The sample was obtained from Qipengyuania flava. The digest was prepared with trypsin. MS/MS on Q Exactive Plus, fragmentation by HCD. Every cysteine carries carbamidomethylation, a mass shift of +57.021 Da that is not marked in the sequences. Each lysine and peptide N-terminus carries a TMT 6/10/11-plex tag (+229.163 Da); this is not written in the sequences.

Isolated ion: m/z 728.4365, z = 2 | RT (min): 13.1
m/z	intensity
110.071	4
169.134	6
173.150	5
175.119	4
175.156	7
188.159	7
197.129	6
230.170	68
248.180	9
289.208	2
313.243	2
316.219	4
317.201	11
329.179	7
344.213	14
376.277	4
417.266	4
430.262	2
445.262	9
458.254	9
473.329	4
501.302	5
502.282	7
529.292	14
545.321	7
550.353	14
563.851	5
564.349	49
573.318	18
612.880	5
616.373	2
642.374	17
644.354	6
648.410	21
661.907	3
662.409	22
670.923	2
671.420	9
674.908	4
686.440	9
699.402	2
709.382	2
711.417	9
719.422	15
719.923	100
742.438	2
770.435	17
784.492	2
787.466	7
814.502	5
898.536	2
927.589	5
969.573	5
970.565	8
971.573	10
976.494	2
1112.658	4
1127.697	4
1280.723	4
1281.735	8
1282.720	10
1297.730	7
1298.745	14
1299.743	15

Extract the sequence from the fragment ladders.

A neutral mass of 1454.858 Da follows from the precursor at m/z 728.4365 with charge 2+.

Here is the y series, read from the C-terminus and starting from water plus a proton (19.018):
y 329.179: +310.161 = a gap that this step does not resolve
y 686.440: +357.261 = K(+229.16)
y 814.502: +128.062 = Q
y 927.589: +113.087 = L/I
y 1112.658: +185.069 = a gap that may be A + N, or G + Q (this step gives no order)
From: last y ion; to: whole peptide (MH+); difference: 343.21 = N with the terminal +229.16

From a start of one proton (1.007), the b ions read from the N-terminal end:
b1 344.213: +343.206 = N with the terminal +229.16
b2 458.254: +114.041 = N
b3 529.292: +71.038 = A
b4 642.374: +113.082 = L/I
b5 770.435: +128.061 = Q
b6 1127.697: +357.262 = K(+229.16)
Subtract the last b ion from the whole peptide (MH+, less water): 310.16 = a gap that this step does not resolve

Sequence with mass gaps: NNALQK<gap 310.161>. L is written for L/I.

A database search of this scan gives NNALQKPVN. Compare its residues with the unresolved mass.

310.161 Da is PVN, whose residues add up to 310.164.
Peptide mass: 1454.861 Da (calculated).

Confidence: confident
Annotated peaks: 169.134 -> internal-PV-CO, 197.129 -> internal-PV, 230.170 -> cleaved tag, 316.219 -> a1+, 329.179 -> y3+, 344.213 -> b1+, 430.262 -> a2+, 458.254 -> b2+, 501.302 -> a3+, 529.292 -> b3+, 564.349 -> b6++, 612.880 -> b7++, 642.374 -> b4+, 662.409 -> b8++, 686.440 -> y4+, 719.422 -> p-H2O++, 719.923 -> p-NH3++, 742.438 -> a5+, 770.435 -> b5+, 814.502 -> y5+, 927.589 -> y6+, 1112.658 -> y8+, 1127.697 -> b6+